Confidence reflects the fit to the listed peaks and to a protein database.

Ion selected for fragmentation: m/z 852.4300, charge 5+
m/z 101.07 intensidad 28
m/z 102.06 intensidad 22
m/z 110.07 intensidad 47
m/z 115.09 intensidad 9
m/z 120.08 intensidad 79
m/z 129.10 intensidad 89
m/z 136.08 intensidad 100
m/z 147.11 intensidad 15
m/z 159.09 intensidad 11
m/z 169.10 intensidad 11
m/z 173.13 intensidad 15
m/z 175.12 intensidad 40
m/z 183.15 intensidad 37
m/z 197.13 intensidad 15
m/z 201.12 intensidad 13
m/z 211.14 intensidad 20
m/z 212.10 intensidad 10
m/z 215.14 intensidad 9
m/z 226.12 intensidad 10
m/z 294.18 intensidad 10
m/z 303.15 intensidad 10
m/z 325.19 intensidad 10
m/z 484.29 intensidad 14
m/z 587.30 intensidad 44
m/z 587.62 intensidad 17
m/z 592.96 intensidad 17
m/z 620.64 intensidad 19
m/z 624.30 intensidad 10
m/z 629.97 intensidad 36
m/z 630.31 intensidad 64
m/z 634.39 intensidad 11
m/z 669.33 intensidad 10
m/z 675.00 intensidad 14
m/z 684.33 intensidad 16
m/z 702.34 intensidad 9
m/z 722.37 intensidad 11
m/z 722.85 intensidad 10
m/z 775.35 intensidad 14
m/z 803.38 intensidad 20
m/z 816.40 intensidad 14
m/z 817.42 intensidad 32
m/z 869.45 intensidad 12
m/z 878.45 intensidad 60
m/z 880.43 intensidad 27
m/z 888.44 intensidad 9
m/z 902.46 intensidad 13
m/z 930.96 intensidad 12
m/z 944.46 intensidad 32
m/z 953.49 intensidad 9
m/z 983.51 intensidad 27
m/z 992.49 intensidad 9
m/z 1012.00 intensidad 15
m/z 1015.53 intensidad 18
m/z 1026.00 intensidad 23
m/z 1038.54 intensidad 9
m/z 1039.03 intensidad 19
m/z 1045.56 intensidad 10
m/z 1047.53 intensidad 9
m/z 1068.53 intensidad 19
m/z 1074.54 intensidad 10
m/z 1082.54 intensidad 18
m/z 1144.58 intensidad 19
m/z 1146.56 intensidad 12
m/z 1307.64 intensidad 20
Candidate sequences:
#1 LRVDFADTEHRYQQQYLQPLPLTHYELVTDAFGHR with an M+1 precursor (85%)
Calculated mass: 4256.1192 Da | Cleavages seen: 19 of 34 | From protein: RNA-binding protein 15 (RBM15, Q96T37) | Location: 522-556 | Organism: Homo sapiens
Peak labels: y1 (175.12), y5 (587.30), y6 (702.34), y7 (803.38), y8 (902.46), y9 (1015.53), y10 (1144.58), y11 (1307.64), y12++ (722.85), y15++ (878.45), y17++ (983.51), b4 (484.29), b7 (817.42), b9 (1047.53), b13++ (816.40), b14++ (880.43), b15++ (944.46), b15+++ (629.97), b16++ (1026.00), b16+++ (684.33), b17++ (1082.54), b18++ (1146.56), b25+++ (1038.54), y15-H2O++ (869.45), y18-NH3++ (1039.03), int(VT-CO) (173.13), int(PL-CO) (183.15), int(LT-H2O) (197.13), int(VT) (201.12), int(PL) (211.14), int(LT) (215.14), int(QP) (226.12), immonium Q (101.07), immonium E (102.06), immonium H (110.07), immonium F (120.08), immonium Y (136.08), b15+++ M+1 (630.31)

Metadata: Sample origin: Homo sapiens. Recorded for this sample: material: peripheral blood mononuclear cells; treatment: inflammatory stimulation; extract: nuclear proteins; method: Q Exactive LC-MS/MS. Digestion protease: trypsin. The spectra were recorded with HCD fragmentation.